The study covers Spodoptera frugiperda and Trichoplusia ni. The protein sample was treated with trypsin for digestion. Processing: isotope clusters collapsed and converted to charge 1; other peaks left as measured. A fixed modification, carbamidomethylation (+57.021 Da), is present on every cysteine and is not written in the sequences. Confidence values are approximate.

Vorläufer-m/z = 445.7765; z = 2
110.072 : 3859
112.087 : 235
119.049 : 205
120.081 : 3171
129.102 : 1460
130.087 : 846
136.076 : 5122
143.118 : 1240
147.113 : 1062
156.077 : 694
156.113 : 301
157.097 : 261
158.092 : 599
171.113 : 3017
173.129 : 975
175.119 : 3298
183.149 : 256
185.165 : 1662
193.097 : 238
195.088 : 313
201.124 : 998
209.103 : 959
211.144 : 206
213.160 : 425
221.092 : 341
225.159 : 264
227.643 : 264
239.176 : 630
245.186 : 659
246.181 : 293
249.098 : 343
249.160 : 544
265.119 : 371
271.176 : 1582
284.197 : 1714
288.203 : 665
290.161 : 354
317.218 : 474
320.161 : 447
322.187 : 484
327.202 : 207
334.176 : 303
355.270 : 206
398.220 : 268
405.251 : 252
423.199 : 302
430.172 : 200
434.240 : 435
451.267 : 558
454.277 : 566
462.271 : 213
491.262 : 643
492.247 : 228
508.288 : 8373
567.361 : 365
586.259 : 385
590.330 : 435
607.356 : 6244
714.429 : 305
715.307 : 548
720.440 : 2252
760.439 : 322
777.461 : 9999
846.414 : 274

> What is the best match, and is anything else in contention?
{"IGLVGYLR": "99%"}

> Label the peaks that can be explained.
mz,ion
112.087,immonium R-NH3
129.102,VG-CO internal
136.076,immonium Y
143.118,a2
157.097,VG internal
158.092,y1-NH3
171.113,b2
175.119,y1
185.165,LV-CO internal
193.097,GY-CO internal
213.160,LV internal
221.092,GY internal
271.176,y2-NH3
284.197,b3
288.203,y2
320.161,VGY internal
327.202,GLVG internal
334.176,GYL internal
434.240,y3-NH3
451.267,y3
491.262,y4-NH3
508.288,y4
590.330,y5-NH3
607.356,y5
720.440,y6
760.439,y7-NH3
777.461,y7

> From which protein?
Riboflavin kinase (LOC118278111, A0A2H1WGC4, Spodoptera frugiperda), residues 99 to 106.

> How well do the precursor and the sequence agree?
That is an error of -0.1 ppm, since the calculated m/z is 445.7765.

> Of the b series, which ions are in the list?
b2 and b3.